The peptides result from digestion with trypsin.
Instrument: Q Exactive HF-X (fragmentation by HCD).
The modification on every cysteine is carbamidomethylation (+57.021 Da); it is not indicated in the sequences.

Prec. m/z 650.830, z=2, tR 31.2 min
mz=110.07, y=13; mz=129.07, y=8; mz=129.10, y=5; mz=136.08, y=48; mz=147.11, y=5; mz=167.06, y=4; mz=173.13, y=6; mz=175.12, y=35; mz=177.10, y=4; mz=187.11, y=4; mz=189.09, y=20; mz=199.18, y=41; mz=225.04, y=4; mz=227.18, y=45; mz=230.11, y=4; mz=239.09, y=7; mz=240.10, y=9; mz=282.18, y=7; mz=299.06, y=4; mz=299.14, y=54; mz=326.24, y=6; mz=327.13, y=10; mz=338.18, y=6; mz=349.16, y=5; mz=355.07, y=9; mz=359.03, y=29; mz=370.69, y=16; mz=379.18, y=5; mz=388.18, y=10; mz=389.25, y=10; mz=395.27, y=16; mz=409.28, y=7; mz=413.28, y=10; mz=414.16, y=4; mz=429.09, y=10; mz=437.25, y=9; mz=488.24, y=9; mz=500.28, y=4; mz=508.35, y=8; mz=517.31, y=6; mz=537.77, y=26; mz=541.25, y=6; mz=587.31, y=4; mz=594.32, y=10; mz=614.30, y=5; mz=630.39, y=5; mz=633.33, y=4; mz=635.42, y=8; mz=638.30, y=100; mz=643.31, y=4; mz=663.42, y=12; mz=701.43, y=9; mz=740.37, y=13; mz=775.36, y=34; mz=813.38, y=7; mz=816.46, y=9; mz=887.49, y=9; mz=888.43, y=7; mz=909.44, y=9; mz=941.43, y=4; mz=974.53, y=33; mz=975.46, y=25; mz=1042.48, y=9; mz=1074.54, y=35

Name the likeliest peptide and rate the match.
{"YYSADALQK(gg)K": "firm, 99%"}

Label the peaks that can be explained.
y1-H2O = 129.10 | imm. Y = 136.08 | y1 = 147.11 | a2 = 299.14 | b2 = 327.13 | y2 = 389.25 | b3 = 414.16 | y3-NH3 = 500.28 | y3 = 517.31 | y4 = 630.39 | y5 = 701.43 | y6 = 816.46 | y7 = 887.49 | y8 = 974.53
Likely also present: IIVSLHPHNDR [z=2] - y1 = 175.12 | b2 = 227.18 | b3 = 326.24 | b4 = 413.28 | y4 = 541.25 | y5 = 638.30 | b6 = 663.42 | y6 = 775.36 | y9 = 1074.54